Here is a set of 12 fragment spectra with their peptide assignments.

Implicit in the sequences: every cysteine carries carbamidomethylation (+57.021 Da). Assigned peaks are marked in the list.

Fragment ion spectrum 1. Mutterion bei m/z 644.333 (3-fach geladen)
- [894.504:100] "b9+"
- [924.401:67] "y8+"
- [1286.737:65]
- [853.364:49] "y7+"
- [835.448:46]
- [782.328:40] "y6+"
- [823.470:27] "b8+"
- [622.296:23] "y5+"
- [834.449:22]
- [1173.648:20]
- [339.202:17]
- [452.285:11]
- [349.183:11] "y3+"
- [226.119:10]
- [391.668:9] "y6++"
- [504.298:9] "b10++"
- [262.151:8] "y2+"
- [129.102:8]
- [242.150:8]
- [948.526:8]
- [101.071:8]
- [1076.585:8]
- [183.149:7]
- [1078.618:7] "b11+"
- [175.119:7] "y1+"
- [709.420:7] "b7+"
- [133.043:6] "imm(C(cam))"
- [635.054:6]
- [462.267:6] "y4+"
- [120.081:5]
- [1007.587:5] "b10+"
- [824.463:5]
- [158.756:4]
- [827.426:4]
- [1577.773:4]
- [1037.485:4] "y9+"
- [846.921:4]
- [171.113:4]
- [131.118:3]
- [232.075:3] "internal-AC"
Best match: KGPLELANALAACCLSSR (prob. 0.99)

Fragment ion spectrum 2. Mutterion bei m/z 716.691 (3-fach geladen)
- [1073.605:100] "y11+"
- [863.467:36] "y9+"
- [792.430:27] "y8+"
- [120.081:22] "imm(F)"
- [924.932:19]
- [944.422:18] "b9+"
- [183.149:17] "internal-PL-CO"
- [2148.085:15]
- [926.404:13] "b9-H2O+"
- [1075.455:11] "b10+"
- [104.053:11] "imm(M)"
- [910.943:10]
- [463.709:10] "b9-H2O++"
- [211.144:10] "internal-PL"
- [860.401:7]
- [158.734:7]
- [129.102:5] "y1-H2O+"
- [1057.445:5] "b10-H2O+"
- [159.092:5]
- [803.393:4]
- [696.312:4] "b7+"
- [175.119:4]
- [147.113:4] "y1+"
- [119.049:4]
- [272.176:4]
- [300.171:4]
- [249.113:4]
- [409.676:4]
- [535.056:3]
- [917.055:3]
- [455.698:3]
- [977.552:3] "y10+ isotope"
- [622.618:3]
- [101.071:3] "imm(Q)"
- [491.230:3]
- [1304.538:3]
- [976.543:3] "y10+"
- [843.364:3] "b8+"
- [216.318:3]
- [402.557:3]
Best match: GTHSQGQFTMPLAGMSLGSLK (prob. 0.90)

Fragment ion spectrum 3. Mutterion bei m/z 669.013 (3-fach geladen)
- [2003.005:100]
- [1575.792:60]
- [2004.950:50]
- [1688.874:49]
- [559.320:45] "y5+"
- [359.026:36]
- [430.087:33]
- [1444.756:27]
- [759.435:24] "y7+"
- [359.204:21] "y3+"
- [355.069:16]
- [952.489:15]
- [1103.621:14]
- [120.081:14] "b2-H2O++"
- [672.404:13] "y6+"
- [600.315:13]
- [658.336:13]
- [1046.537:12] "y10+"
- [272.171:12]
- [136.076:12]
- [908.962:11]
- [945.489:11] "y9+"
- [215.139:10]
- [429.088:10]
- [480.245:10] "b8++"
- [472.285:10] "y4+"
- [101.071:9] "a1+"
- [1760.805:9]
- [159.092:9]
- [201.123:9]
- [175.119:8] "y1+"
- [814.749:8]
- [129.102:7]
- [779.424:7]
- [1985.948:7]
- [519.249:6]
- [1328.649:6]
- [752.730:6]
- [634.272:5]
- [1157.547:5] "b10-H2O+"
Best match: QKEFDPTITDASLSLPSR (prob. 0.90)

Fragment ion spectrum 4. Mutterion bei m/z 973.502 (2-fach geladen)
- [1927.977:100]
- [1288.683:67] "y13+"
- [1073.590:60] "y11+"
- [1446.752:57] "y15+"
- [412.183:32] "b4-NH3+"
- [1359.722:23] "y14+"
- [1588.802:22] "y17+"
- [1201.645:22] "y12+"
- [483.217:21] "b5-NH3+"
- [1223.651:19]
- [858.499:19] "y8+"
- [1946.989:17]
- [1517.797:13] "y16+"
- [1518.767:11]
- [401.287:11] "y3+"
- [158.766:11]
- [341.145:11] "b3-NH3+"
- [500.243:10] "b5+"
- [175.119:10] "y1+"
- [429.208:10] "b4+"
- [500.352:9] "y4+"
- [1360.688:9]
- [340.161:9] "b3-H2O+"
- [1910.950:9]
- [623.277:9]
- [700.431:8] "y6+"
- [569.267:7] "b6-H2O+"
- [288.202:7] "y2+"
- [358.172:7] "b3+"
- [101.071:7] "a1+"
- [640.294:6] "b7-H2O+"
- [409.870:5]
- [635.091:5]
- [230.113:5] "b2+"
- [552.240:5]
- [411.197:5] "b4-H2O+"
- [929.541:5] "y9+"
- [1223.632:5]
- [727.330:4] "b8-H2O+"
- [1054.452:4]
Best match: QTQAASASQGSASAAEVLLR (prob. 0.99)

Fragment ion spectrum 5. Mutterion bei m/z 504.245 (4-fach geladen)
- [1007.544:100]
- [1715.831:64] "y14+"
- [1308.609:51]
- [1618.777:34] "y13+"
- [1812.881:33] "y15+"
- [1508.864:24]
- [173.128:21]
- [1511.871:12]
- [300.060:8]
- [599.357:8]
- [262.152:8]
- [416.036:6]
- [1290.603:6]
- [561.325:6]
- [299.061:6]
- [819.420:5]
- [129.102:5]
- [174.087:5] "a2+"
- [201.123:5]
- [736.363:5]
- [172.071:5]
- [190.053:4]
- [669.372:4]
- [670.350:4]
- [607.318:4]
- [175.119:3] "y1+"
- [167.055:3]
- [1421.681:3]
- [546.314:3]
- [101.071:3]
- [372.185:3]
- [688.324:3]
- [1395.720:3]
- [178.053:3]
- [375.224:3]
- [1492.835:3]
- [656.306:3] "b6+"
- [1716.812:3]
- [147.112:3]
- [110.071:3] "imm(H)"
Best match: NSPPPYGFHLSPEEMRR (prob. 0.90)

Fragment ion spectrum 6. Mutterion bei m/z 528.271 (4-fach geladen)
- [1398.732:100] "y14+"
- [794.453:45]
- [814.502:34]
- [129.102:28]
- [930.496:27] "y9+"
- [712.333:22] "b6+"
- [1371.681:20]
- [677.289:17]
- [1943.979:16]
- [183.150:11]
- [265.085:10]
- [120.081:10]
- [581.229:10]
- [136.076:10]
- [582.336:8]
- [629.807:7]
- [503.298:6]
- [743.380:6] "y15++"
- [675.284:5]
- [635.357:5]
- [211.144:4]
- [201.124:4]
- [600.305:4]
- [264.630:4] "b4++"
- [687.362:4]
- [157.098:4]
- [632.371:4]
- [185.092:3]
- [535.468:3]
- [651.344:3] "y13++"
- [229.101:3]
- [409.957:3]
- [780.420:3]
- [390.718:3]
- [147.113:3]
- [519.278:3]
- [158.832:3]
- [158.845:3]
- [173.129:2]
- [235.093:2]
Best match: RQQDPSPGSNLGGGDDLKLR (prob. 0.90)

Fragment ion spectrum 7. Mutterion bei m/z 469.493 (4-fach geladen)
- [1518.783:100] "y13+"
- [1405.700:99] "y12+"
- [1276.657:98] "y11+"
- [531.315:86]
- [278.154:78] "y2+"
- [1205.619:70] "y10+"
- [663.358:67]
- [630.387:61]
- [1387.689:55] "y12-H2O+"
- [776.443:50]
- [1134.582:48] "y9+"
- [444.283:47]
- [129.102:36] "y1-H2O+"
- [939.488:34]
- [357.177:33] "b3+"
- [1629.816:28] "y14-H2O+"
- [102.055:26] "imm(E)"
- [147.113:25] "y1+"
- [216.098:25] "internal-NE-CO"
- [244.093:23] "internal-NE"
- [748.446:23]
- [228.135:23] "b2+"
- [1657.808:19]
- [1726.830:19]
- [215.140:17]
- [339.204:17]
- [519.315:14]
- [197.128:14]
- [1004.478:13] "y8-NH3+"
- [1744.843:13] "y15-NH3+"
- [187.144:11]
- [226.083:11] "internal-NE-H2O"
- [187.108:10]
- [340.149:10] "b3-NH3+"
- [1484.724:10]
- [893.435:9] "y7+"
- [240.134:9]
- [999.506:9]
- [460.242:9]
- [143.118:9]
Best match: INELEAALQKKDEDMK (prob. 0.99)

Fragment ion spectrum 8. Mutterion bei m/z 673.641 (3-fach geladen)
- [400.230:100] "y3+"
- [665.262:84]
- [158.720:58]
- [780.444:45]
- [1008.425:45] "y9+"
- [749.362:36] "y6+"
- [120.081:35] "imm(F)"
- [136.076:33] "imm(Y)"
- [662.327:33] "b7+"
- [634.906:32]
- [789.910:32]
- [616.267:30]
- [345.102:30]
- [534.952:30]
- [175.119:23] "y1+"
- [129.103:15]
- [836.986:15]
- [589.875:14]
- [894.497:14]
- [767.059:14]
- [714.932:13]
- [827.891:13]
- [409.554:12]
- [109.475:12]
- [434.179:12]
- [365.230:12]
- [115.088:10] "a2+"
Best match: AAFGISDSYVDGSSFDPQR (prob. 0.90)

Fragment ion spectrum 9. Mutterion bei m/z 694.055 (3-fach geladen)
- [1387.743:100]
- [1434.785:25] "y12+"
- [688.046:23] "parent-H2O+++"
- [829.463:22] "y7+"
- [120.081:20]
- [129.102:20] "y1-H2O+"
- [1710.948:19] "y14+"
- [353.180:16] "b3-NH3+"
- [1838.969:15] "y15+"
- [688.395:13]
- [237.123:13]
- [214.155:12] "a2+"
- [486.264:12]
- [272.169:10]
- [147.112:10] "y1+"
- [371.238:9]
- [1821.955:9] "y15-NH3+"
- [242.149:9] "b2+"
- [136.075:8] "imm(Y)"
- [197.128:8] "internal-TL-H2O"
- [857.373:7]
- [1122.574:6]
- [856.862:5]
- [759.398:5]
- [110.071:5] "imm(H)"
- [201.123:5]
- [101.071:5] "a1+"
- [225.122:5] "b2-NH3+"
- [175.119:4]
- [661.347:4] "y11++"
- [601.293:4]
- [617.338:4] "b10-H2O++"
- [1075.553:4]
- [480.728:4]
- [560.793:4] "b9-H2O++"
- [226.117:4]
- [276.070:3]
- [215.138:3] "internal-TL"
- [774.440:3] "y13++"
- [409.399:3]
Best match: QLQYLLQNHLPTLLEEK (prob. 0.90)

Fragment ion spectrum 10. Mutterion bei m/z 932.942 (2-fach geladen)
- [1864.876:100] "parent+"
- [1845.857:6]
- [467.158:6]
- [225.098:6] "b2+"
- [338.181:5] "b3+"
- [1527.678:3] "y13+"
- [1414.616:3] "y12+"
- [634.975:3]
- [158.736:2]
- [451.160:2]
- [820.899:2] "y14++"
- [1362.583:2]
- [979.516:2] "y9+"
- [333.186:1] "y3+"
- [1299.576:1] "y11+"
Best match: SHLLDCCPHDILAGTR (prob. 0.90)

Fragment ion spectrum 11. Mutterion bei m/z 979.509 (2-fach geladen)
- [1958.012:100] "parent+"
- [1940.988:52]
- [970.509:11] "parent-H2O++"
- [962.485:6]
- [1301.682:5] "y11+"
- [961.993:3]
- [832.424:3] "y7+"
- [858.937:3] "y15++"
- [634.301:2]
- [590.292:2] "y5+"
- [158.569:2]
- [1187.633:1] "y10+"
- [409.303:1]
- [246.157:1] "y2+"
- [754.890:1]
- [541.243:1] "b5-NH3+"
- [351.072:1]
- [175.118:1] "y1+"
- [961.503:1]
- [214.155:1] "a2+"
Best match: QLANMVNNLKEISQEAR (prob. 0.90)

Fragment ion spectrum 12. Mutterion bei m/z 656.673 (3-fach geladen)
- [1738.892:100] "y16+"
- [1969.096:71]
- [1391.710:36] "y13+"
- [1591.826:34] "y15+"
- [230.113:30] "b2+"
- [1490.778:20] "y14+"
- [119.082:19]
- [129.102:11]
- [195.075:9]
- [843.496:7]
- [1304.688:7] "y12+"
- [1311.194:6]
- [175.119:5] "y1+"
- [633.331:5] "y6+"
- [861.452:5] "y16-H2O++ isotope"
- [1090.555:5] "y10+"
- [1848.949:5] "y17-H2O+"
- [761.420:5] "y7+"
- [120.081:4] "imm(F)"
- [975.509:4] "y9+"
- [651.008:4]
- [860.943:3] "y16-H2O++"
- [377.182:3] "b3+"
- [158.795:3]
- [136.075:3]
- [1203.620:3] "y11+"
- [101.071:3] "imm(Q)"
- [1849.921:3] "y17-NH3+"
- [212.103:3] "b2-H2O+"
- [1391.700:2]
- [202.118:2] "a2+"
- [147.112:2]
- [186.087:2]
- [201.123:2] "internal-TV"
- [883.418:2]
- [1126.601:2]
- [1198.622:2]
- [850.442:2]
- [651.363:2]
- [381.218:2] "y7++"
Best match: TQFTVSTLDDVKNSGSIR (prob. 0.99)

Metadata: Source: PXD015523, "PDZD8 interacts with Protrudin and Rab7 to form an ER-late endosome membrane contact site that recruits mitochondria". Sample: Homo sapiens. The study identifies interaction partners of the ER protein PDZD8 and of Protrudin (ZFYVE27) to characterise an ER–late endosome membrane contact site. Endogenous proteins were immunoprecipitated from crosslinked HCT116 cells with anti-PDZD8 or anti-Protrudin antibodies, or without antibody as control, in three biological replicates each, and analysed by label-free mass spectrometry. The peptides result from digestion with trypsin. MS used: Q Exactive Plus. Fragment peaks have been charge-reduced to 1+ wherever their charge could be determined.